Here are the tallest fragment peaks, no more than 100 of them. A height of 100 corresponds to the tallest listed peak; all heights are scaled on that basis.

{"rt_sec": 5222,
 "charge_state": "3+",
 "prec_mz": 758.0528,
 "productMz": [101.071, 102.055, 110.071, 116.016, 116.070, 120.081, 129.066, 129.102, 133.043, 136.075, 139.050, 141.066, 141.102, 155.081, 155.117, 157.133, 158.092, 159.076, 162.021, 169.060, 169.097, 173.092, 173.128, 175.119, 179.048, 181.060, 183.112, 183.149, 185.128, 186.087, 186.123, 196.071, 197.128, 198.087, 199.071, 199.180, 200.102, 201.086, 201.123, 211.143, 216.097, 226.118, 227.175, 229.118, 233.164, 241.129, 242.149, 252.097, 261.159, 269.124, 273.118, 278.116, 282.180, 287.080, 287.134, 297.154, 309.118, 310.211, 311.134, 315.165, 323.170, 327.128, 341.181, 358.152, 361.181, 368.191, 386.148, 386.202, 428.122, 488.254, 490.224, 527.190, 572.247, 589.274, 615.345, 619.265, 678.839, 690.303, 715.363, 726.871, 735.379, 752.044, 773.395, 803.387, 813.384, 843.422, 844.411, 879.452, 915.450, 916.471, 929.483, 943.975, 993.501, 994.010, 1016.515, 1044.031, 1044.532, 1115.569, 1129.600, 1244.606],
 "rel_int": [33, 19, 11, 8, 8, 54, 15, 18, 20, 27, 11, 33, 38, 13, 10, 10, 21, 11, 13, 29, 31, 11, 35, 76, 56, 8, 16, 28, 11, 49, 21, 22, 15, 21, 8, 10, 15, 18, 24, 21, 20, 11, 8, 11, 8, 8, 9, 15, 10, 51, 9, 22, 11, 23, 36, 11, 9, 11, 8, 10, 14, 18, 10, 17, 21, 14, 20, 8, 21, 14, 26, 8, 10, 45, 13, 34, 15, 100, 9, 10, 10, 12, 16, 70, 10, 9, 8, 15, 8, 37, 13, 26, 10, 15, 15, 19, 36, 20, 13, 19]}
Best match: ANTVESQLK(+57.02)EAQLLAEEADR
Confidence: 0.90
Modifications: carbamidomethylation on K9
Calculated mass: 2271.1343 Da
Mass error: +1.0 ppm
Share of listed intensity explained: 44%
Backbone bonds with an ion: 15 of 19
Measured neutral mass: 2271.137 Da
Stretches of unproven order: A1-N2, S6-L8, A18-D19
Ions assigned: 175.119 -> y1, 361.181 -> y3, 490.224 -> y4, 619.265 -> y5, 690.303 -> y6, 803.387 -> y7, 916.471 -> y8, 1044.532 -> y9, 1115.569 -> y10, 1244.606 -> y11, 715.363 -> y12(2+), 879.452 -> y15(2+), 943.975 -> y16(2+), 993.501 -> y17(2+), 1044.031 -> y18(2+), 186.087 -> b2, 287.134 -> b3, 386.202 -> b4, 843.422 -> b8, 678.839 -> b12(2+), 735.379 -> b13(2+), 273.118 -> y2-NH3, 169.060 -> b2-NH3, 269.124 -> b3-H2O, 368.191 -> b4-H2O, 726.871 -> b13-NH3(2+), 158.092 -> a2, 752.044 -> prec-H2O(3+), 297.154 -> internal NTV-H2O, 315.165 -> internal NTV, 101.071 -> imm Q, 102.055 -> imm E, 994.010 -> y17(2+) iso1

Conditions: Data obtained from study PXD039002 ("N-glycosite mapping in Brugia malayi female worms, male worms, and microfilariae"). The sample was obtained from Brugia malayi. The sample: material: microfilariae; time: microfilariae; treatment: PNGase F deglycosylation in 18O water; extract: total tryptic peptides (no enrichment). Enzymatic digestion was performed using trypsin. The spectra come from Q Exactive, and fragmentation was by HCD.